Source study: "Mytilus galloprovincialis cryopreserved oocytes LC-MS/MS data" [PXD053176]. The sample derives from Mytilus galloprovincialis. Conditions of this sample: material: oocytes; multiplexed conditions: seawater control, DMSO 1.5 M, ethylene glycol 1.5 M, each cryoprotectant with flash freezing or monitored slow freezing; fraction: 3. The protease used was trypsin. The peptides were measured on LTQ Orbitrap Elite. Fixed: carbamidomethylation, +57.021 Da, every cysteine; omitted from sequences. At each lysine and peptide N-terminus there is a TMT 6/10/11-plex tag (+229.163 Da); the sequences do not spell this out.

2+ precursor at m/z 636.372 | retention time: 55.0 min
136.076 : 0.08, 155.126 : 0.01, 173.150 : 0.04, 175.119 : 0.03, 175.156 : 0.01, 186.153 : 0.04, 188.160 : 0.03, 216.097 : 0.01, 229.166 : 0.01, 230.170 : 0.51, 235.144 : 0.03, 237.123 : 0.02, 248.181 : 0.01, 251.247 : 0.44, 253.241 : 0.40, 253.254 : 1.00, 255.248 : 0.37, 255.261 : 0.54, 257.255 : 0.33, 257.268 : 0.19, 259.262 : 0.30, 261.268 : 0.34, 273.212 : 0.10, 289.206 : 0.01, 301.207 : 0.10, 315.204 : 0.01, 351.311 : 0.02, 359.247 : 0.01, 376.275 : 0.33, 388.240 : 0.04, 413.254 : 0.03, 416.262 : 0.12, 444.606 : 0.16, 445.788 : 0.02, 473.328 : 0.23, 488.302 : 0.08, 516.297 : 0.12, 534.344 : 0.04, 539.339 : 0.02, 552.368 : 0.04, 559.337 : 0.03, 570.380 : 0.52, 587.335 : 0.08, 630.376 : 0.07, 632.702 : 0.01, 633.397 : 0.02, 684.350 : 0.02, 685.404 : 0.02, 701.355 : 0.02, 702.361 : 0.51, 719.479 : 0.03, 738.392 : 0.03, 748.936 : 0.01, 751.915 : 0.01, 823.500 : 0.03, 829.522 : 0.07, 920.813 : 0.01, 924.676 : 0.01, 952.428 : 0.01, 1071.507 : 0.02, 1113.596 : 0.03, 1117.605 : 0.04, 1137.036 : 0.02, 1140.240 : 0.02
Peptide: ASGAADPPK
Match probability: 99%
Chemical formula: C50[13C]8H96N12[15N]2O17; Intensity explained: 35%; Cleavages seen: 7 of 8; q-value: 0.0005; From protein: Pre-mRNA 3'-end-processing factor FIP1 (MGAL_10B076535, A0A8B6BW02); Residues whose order the peaks leave open: G3-A4
Annotation: 570.380 = y3 | 230.170 = intact tag | 702.361 = b6 | 376.275 = y1 | 473.328 = y2 | 516.297 = b4 | 301.207 = b1 | 273.212 = a1 | 587.335 = b5 | 488.302 = a4 | 388.240 = b2 | 552.368 = y3-H2O | 559.337 = a5 | 685.404 = y4 | 684.350 = b6-H2O | 216.097 = int(SGA) | 359.247 = y1-NH3